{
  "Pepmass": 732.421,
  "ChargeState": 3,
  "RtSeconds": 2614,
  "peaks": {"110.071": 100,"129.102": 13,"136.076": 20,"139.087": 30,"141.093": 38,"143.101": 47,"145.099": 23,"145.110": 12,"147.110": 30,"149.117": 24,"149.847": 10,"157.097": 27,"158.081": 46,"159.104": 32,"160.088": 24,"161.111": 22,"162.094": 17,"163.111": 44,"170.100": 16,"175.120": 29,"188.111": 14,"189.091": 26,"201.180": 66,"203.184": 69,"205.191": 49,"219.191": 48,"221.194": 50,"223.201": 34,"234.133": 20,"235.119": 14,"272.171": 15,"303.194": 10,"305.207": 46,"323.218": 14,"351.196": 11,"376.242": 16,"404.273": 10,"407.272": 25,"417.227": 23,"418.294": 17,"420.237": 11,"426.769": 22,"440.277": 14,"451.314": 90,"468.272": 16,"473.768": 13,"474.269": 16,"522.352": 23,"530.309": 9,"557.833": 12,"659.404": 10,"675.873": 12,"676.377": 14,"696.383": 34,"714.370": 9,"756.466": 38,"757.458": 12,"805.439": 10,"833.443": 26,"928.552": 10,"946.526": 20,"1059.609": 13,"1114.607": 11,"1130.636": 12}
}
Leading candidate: (itraq8)-YLDHLLAHTAPHAK(itraq8)
Confidence in the match: 0.99
Formula: C87[13C]14H159N27[15N]2O25
Calculated mass: 2194.2472 Da
Bond coverage: 11 of 13
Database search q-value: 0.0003
Precursor neutral mass: 2194.241 Da
Order taken from the database: L2-D3, T9-A10
Marked peaks: 451.314 [y1 +K(itraq8)], 522.352 [y2 +A], 659.404 [y3 +H], 756.466 [y4 +P], 928.552 [y6 +TA], 468.272 [b1 +(itraq8)-Y], 696.383 [b3 +LD], 833.443 [b4 +H], 417.227 [b4^2], 946.526 [b5 +L], 473.768 [b5^2], 1059.609 [b6 +L], 530.309 [b6^2], 1130.636 [b7 +A], 675.873 [b9-H2O^2], 440.277 [a1], 110.071 [immonium H], 136.076 [immonium Y], 474.269 [b5^2+i], 676.377 [b9-H2O^2+i]

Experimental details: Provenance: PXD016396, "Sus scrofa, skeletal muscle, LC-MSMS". Species sampled: Sus scrofa domesticus. Recorded for this sample: run type: fraction series; strain: Duroc x Landrace x Large White crossbred; material: longissimus dorsi skeletal muscle; multiplexed diets: control (1.31% lysine), lysine deficiency (0.83% lysine), lysine rescue, pooled reference; fraction: 8. Protein digestion was performed with trypsin. Instrument used: Orbitrap Fusion. Fragmentation used: HCD.